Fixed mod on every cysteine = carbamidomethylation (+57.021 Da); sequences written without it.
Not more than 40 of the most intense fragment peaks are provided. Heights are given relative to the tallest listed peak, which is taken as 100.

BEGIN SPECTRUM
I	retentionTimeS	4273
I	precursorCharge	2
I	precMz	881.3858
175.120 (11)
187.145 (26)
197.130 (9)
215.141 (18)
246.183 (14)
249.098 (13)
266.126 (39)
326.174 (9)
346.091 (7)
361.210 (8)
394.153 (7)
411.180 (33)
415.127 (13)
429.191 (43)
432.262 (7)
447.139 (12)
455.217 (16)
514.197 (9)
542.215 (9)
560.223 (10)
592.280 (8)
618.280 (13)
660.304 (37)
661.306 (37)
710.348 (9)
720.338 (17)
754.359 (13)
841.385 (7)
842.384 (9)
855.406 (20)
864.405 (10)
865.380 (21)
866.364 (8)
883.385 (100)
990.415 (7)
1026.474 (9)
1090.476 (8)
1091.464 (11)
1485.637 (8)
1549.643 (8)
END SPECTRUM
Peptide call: ITDDDLTM[+15.9949]YW[+15.9949]DDVK
Chance of being right: 0.40
Other possibilities: other, probability 0.60
Neutral mass: 1760.757 Da
Ion assignments: 187.145 [a2]; 197.130 [b2-H2O]; 215.141 [b2]; 246.183 [y2]; 346.091 [internal-DDD]; 361.210 [y3]; 447.139 [internal-TDDD]; 542.215 [b5-H2O]; 560.223 [b5]; 660.304 [y5-H2O]; 841.385 [y6]

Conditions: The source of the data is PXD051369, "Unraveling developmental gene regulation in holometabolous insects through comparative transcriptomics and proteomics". The sample originates from Bombyx mori. Experimental condition: material: whole animal; time: egg, freshly laid (white); stage: egg. Peptides were generated by digestion with trypsin. Acquired on Orbitrap Exploris 480 with HCD.